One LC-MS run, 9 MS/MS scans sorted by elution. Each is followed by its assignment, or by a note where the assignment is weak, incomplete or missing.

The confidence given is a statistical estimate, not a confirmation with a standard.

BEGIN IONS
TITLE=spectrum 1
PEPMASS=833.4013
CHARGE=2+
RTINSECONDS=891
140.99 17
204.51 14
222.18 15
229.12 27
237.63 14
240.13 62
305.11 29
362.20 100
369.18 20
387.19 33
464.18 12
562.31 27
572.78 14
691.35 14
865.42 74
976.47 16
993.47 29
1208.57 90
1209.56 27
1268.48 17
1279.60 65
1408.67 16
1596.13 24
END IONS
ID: no reliable match
Precursor neutral mass: 1664.788 Da

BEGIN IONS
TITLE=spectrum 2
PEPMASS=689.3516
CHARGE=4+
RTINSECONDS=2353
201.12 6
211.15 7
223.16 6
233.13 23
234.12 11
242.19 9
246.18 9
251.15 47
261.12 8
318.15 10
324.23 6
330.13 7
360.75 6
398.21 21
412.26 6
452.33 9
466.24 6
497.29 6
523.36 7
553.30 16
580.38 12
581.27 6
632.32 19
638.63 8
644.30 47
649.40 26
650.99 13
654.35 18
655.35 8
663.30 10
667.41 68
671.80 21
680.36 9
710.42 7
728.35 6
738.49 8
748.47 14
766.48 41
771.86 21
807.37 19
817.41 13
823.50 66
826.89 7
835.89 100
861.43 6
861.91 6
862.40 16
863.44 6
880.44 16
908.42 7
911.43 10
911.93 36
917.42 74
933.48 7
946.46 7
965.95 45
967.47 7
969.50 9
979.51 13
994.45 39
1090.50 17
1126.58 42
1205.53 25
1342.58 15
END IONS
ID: KPLIAGSVGPYGASLHDGSEYTGSYVK at M+1, probability 99%
Modifications: none
Theoretical neutral mass: 2752.3708 Da
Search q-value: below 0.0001
Protein match: Hcy-binding domain-containing protein (PSYICH_LOCUS9505, A0A9P0CUK6)
Protein positions: 135-161
Species: Psylliodes chrysocephalus
Precursor neutral mass: 2753.377 Da (M+1 peak)
Ions assigned:
ion	m/z
SL internal	201.12
PL internal	211.15
LH-28 internal	223.16
PY-28 internal	233.13
y2	246.18
LH internal	251.15
PY internal	261.12
GPY internal	318.15
PLI internal	324.23
b9^2	412.26
b4	452.33
b5	523.36
y5	553.30
b6	580.38
y18^3	644.30
b7-18	649.40
y6	654.35
y19^3	663.30
b7	667.41
y12^2	671.80
b8-18	748.47
b8	766.48
y14^2	771.86
y15^2	807.37
y7	817.41
b9	823.50
y16-18^2	826.89
y16^2	835.89
y17-18^2	908.42
y17^2	917.42
y8	946.46
y18^2	965.95
y19^2	994.45
y10	1090.50
y11	1205.53
y12	1342.58

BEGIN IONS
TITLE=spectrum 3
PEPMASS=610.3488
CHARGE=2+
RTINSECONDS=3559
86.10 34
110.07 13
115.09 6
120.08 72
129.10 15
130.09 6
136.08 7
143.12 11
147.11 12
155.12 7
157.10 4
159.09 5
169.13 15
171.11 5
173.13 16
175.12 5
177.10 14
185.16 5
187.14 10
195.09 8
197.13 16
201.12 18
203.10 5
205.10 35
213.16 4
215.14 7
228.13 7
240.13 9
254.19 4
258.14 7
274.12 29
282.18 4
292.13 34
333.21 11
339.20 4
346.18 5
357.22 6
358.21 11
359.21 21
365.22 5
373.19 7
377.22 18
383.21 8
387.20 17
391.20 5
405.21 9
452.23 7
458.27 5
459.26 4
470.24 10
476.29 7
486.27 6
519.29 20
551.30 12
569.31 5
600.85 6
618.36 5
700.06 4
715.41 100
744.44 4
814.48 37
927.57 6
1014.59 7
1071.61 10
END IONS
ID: none found
Precursor neutral mass: 1218.683 Da

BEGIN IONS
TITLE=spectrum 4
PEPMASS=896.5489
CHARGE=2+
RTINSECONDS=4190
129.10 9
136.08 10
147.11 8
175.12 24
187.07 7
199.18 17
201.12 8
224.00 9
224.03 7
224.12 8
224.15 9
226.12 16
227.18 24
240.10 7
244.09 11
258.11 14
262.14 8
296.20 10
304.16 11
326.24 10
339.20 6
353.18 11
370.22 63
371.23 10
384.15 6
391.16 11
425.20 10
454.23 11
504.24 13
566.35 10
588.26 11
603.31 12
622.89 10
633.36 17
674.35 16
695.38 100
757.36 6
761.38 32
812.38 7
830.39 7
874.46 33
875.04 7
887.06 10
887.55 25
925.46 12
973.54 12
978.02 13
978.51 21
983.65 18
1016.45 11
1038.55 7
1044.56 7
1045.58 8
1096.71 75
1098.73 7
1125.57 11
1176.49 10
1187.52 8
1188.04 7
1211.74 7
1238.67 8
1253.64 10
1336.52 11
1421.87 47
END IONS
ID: VNRPIDLPILLIASTR at M+1, probability 75%
Precursor neutral mass: 1791.083 Da (M+1 peak)
Ions assigned:
ion	m/z
y1	175.12
b3	370.22
b10^2	566.35
b11^2	622.89
b6	695.38
y10	1096.71
y11	1211.74
y13	1421.87

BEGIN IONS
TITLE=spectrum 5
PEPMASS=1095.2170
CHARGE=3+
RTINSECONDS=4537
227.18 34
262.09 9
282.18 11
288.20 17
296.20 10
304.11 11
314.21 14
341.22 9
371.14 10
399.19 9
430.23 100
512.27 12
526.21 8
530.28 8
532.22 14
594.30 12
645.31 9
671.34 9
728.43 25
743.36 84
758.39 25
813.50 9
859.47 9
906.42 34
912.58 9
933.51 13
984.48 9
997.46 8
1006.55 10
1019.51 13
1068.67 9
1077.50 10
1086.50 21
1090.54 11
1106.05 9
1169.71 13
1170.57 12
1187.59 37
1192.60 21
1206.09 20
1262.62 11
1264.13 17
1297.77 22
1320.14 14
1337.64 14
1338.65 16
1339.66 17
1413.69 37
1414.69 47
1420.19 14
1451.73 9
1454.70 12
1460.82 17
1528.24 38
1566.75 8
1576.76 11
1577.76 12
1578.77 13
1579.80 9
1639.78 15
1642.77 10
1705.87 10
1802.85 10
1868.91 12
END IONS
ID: IISESLDIAEYLN[Deamidated]DKYPEPALYPTDPDAK at M+2, probability 90%
Modifications: deamidation on N13
Theoretical neutral mass: 3280.5915 Da
Protein match: Uncharacterized protein (PSYICH_LOCUS5201, A0A9P0CTB8)
Protein positions: 102-130
Species: Psylliodes chrysocephalus
Precursor neutral mass: 3282.629 Da (M+2 peak)
Ions assigned:
ion	m/z
b2	227.18
PAL internal	282.18
b3-18	296.20
SES internal	304.11
b3	314.21
y4	430.23
b5-18	512.27
PTDPD internal	526.21
b5	530.28
y11^2	594.30
PEPALY internal	671.34
y7	743.36
b7	758.39
y8	906.42
y9	1019.51
y10	1090.54
y19^2	1106.05
y20^2	1170.57
y11	1187.59
y21^2	1206.09
y22^2	1262.62
y23^2	1320.14
y13	1413.69
y13 isotope	1414.69
y25^2	1420.19
y27^2	1528.24
y14	1576.76
b14	1577.76
b14 isotope	1578.77
b15	1705.87
y16-17	1802.85
b16	1868.91

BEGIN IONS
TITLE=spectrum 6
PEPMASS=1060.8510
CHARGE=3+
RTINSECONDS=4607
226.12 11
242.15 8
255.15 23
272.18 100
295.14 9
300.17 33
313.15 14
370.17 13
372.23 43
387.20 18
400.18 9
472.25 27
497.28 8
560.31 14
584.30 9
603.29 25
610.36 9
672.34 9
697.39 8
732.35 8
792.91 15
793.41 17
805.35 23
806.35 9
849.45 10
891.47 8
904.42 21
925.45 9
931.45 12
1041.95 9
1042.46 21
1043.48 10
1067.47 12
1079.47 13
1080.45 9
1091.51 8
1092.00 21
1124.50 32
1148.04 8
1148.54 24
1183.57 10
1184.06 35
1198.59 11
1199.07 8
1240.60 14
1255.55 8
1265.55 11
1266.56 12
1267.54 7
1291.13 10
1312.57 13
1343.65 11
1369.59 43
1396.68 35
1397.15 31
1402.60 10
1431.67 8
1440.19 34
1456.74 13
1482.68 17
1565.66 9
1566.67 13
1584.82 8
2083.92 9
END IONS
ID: LAASEASTFVTHGAIQILGGMGYVSDMPAER at M+1, probability 90%
Modifications: none
Theoretical neutral mass: 3178.5427 Da
Protein match: Short-chain specific acyl-CoA dehydrogenase, mitochondrial (PSYICH_LOCUS5072, A0A9P0CPT1)
Protein positions: 344-374
Species: Psylliodes chrysocephalus
Precursor neutral mass: 3179.531 Da (M+1 peak)
Ions assigned:
ion	m/z
GAI internal	242.15
y4	472.25
y5	603.29
b14^2	672.34
b16^2	792.91
b16^2 isotope	793.41
y7	805.35
b17^2	849.45
y8	904.42
y9	1067.47
y10	1124.50
y11	1255.55
y12	1312.57
b14	1343.65
y13	1369.59
b15	1456.74
y14	1482.68
b16	1584.82

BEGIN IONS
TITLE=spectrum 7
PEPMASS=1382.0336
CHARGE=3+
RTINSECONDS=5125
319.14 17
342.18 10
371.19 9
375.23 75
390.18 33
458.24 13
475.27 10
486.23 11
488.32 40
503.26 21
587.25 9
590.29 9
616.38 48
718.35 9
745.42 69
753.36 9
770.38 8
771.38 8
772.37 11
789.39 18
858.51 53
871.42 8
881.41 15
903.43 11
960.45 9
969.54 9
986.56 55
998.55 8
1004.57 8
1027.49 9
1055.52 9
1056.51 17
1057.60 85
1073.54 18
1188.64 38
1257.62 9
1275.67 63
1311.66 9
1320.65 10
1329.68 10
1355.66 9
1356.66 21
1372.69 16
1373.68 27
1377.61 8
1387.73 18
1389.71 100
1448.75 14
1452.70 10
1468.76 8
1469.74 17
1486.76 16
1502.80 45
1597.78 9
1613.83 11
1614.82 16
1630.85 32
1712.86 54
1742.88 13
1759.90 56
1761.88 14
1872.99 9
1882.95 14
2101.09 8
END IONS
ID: GFNALSQANGLSNVIQSNNLNNIEQLNSMAQLEQIISR at M+1, probability 60%; GFNALSQANGLSNVIQSNN[Deamidated]LNNIEQLNSMAQLEQIISR, probability 15%; GFNALSQANGLSNVIQSN[Deamidated]NLNNIEQLNSMAQLEQIISR, probability 15%; GFNALSQANGLSNVIQSNNLN[Deamidated]NIEQLNSMAQLEQIISR, probability 5%
Protein match: Uncharacterized protein (PSYICH_LOCUS1829, A0A9P0CFR6)
Protein positions: 156-193
Species: Psylliodes chrysocephalus
Precursor neutral mass: 4143.079 Da (M+1 peak)
Ions assigned under the best match:
ion	m/z
b3	319.14
NNL internal	342.18
IEQ internal	371.19
y3	375.23
b4	390.18
a5	475.27
b5-17	486.23
y4	488.32
b5	503.26
b6	590.29
y5	616.38
b7	718.35
y6	745.42
b8-18	771.38
b8-17	772.37
b8	789.39
y7	858.51
b9	903.43
b10	960.45
y8-17	969.54
y8	986.56
b11-18	1055.52
b11-17	1056.51
y9	1057.60
b11	1073.54
y10	1188.64
y11	1275.67
y23-17^2	1320.65
b14-18	1355.66
b14-17	1356.66
y12-17	1372.69
b14	1373.68
y12	1389.71
b15-18	1468.76
b15-17	1469.74
b15	1486.76
y13	1502.80
y14-17	1613.83
b16	1614.82
y14	1630.85
y15-17	1742.88
y15	1759.90
y16	1872.99

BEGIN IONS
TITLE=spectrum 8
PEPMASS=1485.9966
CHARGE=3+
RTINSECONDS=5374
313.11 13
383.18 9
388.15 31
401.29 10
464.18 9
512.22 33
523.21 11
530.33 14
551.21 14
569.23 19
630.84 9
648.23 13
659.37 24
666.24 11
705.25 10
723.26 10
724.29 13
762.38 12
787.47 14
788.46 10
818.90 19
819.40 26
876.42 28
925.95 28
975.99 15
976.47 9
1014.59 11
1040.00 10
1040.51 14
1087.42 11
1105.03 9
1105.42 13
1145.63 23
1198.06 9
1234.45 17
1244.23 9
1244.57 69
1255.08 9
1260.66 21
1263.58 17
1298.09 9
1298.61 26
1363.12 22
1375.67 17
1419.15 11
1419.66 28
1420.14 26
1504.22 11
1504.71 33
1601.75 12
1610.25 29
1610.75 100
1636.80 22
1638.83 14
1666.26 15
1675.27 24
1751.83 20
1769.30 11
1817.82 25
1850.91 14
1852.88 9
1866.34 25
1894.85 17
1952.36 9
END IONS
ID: DSQGYDGPPGMEPDGIIESN[Deamidated]WEEVVDNFDDMNLKEELLR at M+2, probability 90%
Modifications: deamidation on N20
Theoretical neutral mass: 4452.9526 Da
Protein match: Eukaryotic initiation factor 4A (PSYICH_LOCUS13145, A0A9P0GLY0)
Protein positions: 22-60
Species: Psylliodes chrysocephalus
Precursor neutral mass: 4454.968 Da (M+2 peak)
Ions assigned:
ion	m/z
b3-18	313.11
b4	388.15
y3	401.29
QGYD internal	464.18
PPGME internal	512.22
a5	523.21
y4	530.33
b5	551.21
y10^2	630.84
b6-18	648.23
y5	659.37
b6	666.24
b7-18	705.25
b7	723.26
y6	787.47
y13^2	818.90
y13^2 isotope	819.40
y14^2	876.42
y15^2	925.95
y8	1014.59
y17^2	1040.00
y17^2 isotope	1040.51
b11-18	1087.42
b11	1105.42
y9	1145.63
b12	1234.45
y20^2	1255.08
y10	1260.66
y21^2	1298.61
y22^2	1363.12
y11	1375.67
y23^2	1419.66
y25^2	1504.71
y27-18^2	1601.75
y27^2	1610.75
y13	1636.80
y28-18^2	1666.26
y28^2	1675.27
y14	1751.83
y30^2	1769.30
y31^2	1817.82
y15	1850.91
y32^2	1866.34
y33^2	1894.85
y34^2	1952.36

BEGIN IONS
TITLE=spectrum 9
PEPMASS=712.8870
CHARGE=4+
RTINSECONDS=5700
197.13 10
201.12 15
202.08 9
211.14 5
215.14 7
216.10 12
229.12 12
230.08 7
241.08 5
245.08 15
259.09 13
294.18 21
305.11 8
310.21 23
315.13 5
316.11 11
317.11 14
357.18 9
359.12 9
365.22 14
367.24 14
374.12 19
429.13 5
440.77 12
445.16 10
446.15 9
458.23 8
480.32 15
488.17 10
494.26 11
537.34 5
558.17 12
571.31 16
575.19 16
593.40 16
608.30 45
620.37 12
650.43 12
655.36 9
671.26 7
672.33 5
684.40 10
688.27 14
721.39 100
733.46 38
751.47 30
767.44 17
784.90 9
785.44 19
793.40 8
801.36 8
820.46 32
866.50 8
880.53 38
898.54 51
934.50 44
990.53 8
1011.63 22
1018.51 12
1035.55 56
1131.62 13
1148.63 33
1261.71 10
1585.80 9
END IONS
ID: IPVLGLGTFLSNDEEILTNVLNEAFK at M+2, probability 98%
Modifications: none
Theoretical neutral mass: 2845.5113 Da
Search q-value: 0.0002
Protein match: NADP-dependent oxidoreductase domain-containing protein (PSYICH_LOCUS6435, A0A9P0CMC3)
Protein positions: 11-36
Species: Psylliodes chrysocephalus
Precursor neutral mass: 2847.519 Da (M+2 peak)
Ions assigned:
ion	m/z
PV internal	197.13
LS internal	201.12
SN internal	202.08
b2	211.14
LT internal	215.14
TN internal	216.10
ND internal	230.08
EE-18 internal	241.08
DE internal	245.08
EE internal	259.09
y2	294.18
b3	310.21
NEA internal	315.13
SND internal	317.11
LNE internal	357.18
NDE internal	359.12
y3	365.22
PVLG internal	367.24
DEE internal	374.12
SNDE internal	446.15
b5	480.32
NDEE internal	488.17
y4	494.26
PVLGLG internal	537.34
b6	593.40
y5	608.30
b7	650.43
y6	721.39
b8-18	733.46
b8	751.47
y7	820.46
b9-18	880.53
b9	898.54
y8	934.50
b10	1011.63
y9-17	1018.51
y9	1035.55
y10-17	1131.62
y10	1148.63
y11	1261.71

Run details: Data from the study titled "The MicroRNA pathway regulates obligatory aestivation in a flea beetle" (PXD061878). Sample origin: Psylliodes chrysocephalus. Sample conditions: material: whole body, adult females (pool of 4). Proteolytic enzyme: trypsin. Acquisition details: instrument Q Exactive, fragmentation HCD.